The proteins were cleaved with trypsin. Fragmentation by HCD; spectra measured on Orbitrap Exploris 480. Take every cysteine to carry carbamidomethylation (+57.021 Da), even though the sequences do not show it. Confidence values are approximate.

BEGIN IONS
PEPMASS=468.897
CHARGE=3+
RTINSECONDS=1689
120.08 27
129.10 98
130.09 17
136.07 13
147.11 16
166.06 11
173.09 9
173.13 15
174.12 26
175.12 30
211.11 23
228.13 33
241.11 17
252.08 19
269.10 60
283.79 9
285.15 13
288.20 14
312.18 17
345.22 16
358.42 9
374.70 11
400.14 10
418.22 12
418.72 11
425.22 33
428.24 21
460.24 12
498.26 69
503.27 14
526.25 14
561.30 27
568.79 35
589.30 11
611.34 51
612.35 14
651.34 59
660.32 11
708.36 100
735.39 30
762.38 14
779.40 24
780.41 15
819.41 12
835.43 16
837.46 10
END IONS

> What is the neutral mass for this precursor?
Mass (neutral) 1403.669 Da, computed as (m/z − 1.00728) × 3.

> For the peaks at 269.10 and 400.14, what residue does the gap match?
Observed difference: 131.04. Matching residue: methionine (M). Residue mass: 131.04.

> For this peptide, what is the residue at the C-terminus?
Arginine (R)

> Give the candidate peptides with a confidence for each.
1. MHMGISHLWHR (confident)

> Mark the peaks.
498.26,y3+
269.10,b2+
611.34,y4+
568.79,y9++
425.22,y10+++
175.12,y1+
241.11,a2+
312.18,y2+
835.43,y6+
503.27,y8++
418.22,y6++
374.70,y5++
400.14,b3+